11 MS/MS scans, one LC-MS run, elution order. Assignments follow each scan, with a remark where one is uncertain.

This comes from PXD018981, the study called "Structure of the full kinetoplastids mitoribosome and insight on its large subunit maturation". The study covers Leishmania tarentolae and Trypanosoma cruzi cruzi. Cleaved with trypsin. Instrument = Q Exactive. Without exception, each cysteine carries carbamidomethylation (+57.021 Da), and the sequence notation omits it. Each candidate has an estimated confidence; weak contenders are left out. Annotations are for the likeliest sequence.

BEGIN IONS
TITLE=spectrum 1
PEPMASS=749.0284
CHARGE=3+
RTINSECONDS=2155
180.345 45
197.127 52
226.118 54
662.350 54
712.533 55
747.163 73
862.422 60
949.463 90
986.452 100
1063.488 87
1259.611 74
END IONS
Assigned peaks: int. PV 197.127, b2-17 226.118, y8 862.422, y9 949.463, b9 986.452, y10 1063.488, y12 1259.611
Putative peptide: NKDEGKNEAPVNSSNVTGQEK 60%

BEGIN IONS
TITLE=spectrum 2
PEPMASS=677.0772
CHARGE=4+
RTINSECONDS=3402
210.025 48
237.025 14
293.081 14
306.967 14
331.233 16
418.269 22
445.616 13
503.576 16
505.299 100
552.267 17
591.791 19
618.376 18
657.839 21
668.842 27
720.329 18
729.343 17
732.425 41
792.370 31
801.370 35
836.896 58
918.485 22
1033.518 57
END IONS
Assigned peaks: y3 331.233, y4 418.269, y5 505.299, y6 618.376, y7 732.425, b23^3+ 792.370, y9 918.485
Putative peptide: TKKEEDVSHETSSSGANGENLSSALK 50%; else TKKEENVSHETSSSGANGENLSSALK isolated at M+1 10%

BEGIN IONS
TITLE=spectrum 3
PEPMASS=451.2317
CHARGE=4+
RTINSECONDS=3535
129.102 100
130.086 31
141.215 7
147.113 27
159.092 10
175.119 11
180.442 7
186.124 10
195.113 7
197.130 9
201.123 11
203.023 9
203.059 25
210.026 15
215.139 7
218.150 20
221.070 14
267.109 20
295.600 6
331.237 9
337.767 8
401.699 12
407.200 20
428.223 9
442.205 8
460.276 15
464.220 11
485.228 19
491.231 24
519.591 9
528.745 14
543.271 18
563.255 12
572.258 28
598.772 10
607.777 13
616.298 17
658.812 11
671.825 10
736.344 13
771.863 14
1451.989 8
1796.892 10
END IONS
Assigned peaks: y1-18 129.102, y1-17 130.086, y1 147.113, y2-17 201.123, y2 218.150, b2 267.109, y3 331.237, y4 460.276, b7^2+ 464.220, b12^3+ 491.231, b8^2+ 528.745, b9-18^2+ 563.255, b9^2+ 572.258, b10-18^2+ 598.772, b10^2+ 607.777, b11^2+ 671.825, b12^2+ 736.344
Putative peptide: HEEIFRDESAKEIAK 99%
Chemical formula: C78H124N22O27

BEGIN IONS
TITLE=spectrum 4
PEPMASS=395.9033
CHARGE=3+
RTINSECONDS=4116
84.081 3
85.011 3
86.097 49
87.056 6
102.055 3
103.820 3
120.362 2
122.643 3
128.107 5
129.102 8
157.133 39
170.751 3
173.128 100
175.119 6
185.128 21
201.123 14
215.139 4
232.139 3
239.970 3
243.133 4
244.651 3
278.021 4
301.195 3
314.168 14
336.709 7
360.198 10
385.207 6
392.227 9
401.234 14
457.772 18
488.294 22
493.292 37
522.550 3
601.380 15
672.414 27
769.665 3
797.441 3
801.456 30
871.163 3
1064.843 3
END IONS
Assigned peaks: Imm-K-17 84.081, Imm-L/I 86.097, Imm-E 102.055, int. LA-28 157.133, a2 173.128, y1 175.119, int. LA 185.128, b2 201.123, int. LE-28 215.139, y2 232.139, int. LE 243.133, y4^2+ 244.651, y5^2+ 301.195, int. ALE 314.168, y6^2+ 336.709, y3 360.198, int. ALEA 385.207, y7-18^2+ 392.227, y7^2+ 401.234, y8^2+ 457.772, y4 488.294, y9^2+ 493.292, y5 601.380, y6 672.414, y7 801.456
Putative peptide: SLALEAIKQGR 99%
Chemical formula: C51H92N16O16

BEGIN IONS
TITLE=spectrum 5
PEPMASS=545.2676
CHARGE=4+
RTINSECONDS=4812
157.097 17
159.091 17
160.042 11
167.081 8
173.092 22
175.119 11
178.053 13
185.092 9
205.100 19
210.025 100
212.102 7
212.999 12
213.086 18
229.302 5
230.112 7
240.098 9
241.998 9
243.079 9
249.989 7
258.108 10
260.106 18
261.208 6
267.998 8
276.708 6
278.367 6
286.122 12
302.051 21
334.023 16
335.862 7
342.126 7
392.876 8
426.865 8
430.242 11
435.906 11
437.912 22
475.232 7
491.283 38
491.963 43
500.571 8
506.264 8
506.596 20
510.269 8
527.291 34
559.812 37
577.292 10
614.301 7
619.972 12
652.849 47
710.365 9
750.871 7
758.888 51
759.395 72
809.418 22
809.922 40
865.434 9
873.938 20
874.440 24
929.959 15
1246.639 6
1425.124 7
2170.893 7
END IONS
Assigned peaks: Imm-W 159.091, b2 173.092, y1 175.119, b3-18 286.122, y4 430.242, y9^2+ 491.283, y13^3+ 506.264, y5-17 510.269, y5 527.291, y10^2+ 559.812, y11^2+ 652.849, y12^2+ 710.365, y13^2+ 758.888, y13^2+ isotope 759.395, y14^2+ 809.418, y14^2+ isotope 809.922, y15-17^2+ 865.434, y15^2+ 873.938, y15^2+ isotope 874.440
Putative peptide: ATMQETPDWHGRLQPPSAR 99%
Chemical formula: C93H144N30O29S

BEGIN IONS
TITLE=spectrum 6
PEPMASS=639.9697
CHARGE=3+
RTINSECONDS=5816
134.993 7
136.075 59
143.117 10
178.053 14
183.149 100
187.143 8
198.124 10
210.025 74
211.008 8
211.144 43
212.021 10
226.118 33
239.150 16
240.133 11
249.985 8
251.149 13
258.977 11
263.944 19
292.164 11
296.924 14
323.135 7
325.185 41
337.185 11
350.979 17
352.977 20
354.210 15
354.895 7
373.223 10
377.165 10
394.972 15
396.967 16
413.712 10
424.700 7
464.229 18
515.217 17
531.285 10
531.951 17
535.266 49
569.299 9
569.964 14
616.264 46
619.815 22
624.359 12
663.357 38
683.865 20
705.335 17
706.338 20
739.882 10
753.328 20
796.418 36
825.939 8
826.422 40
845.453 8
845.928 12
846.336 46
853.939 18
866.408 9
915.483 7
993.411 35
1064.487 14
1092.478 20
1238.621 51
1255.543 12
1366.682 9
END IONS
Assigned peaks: Imm-Y 136.075, y7^2+ 413.712, y4 464.229, y5 535.266, y6 663.357, y7 826.422, b7 846.336, b8 993.411, a9 1064.487, b9 1092.478, b10 1255.543
Putative peptide: RLGCEDDFVYKAMASR 90%
Chemical formula: C81H128N24O26S2

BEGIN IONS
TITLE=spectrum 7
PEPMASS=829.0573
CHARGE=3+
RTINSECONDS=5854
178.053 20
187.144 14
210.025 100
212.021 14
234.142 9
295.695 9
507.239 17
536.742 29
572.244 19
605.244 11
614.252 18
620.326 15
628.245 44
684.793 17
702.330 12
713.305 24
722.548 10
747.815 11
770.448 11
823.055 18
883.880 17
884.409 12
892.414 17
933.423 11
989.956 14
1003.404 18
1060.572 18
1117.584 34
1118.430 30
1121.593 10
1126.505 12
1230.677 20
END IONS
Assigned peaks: y2 234.142, y5 507.239, b5 572.244, y6 620.326, b12^2+ 628.245, b13^2+ 684.793, b14^2+ 713.305, precursor-18^3+ 823.055, b17^2+ 883.880, b18^2+ 933.423, b19^2+ 989.956, b10 1003.404, y10 1060.572, y11 1117.584, b11 1118.430, b22^2+ 1126.505, y12 1230.677
Putative peptide: NRDADAGSTDDHLGPMLVLGSESK 90%
Chemical formula: C101H165N31O40S

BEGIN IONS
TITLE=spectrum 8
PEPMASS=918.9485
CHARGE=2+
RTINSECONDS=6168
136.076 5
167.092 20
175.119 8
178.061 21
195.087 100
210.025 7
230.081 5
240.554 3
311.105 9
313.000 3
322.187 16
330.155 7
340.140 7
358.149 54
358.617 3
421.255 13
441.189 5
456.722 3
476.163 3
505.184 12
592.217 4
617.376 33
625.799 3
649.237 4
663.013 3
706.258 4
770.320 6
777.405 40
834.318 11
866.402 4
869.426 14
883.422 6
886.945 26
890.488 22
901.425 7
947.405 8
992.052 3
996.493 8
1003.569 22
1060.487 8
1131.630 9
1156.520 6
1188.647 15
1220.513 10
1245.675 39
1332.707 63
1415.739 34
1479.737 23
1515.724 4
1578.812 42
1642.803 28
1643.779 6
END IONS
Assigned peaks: Imm-Y 136.076, a2 167.092, y1 175.119, b2 195.087, int. YM(+15.99) 311.105, y2 322.187, a3 330.155, b3-18 340.140, b3 358.149, y3 421.255, b4-64 441.189, b4 505.184, b5 592.217, y5 617.376, b6 649.237, b7 706.258, b8-64 770.320, y6 777.405, b8 834.318, precursor-64^2+ 886.945, y7 890.488, b9 947.405, b10-64 996.493, y8 1003.569, b10 1060.487, y9 1131.630, b11-64 1156.520, y10 1188.647, b11 1220.513, y11 1245.675, y12 1332.707, y13-64 1415.739, y13 1479.737, y14-64 1578.812, y14 1642.803
Putative peptide: GHYM(+15.99)SGGQLLCPVVFR 99%
Chemical formula: C81H125N23O22S2

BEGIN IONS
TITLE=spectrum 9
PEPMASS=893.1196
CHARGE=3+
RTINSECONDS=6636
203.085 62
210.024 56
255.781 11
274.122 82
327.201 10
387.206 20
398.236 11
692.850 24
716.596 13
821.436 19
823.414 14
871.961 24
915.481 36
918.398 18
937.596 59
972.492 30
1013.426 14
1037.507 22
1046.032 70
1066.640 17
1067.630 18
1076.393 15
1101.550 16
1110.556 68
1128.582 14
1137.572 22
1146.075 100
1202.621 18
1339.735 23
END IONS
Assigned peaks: b2 203.085, b3 274.122, b4 387.206, y14^2+ 821.436, y15^2+ 871.961, y16^2+ 915.481, b9-17 918.398, y8 937.596, y17^2+ 972.492, y18-17^2+ 1037.507, y18^2+ 1046.032, y9 1066.640, y19-18^2+ 1101.550, y19^2+ 1110.556, y20-17^2+ 1137.572, y20^2+ 1146.075, y21^2+ 1202.621, y11 1339.735
Putative peptide: AMALAEFNSTSNTSWEPKLQAPKR 99%
Chemical formula: C117H185N33O37S

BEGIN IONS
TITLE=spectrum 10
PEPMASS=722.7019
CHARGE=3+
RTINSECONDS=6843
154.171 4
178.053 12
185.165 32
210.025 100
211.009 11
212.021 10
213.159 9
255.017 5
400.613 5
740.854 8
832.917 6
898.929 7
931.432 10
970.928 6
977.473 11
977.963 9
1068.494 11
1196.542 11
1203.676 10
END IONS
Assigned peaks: a2 185.165, b2 213.159, y13^2+ 740.854, y15^2+ 832.917, y8 931.432, y18^2+ 977.473, y9 1068.494, y10 1196.542
Putative peptide: VISAMALANVQHGDWNNAVR 90%
Chemical formula: C93H148N30O28S

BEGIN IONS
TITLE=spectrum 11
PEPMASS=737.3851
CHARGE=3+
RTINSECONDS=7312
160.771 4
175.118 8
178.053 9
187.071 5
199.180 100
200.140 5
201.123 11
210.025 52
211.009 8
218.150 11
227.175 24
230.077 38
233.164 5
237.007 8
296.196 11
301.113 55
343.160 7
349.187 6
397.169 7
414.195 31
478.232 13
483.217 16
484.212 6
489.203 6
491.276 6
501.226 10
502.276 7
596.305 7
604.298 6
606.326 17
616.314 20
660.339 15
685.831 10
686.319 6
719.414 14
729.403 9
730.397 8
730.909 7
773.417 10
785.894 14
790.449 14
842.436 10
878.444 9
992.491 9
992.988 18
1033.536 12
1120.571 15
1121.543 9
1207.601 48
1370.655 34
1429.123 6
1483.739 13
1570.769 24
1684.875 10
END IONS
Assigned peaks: int. DA 187.071, a2 199.180, y2-18 200.140, y2-17 201.123, y2 218.150, b2 227.175, int. ND 230.077, int. NDA 301.113, int. IND 343.160, y3 349.187, int. INDA 414.195, y4 478.232, y11^2+ 604.298, y5 606.326, y12^2+ 685.831, y6 719.414, y7-17 773.417, y14^2+ 785.894, y7 790.449, y15^2+ 842.436, y18^2+ 992.491, y18^2+ isotope 992.988, y9 1033.536, y10 1120.571, y11 1207.601, y12 1370.655, y13 1483.739, y14 1570.769
Putative peptide: IINDALSLYSSNEAIKEMAK 99%
Chemical formula: C96H160N24O33S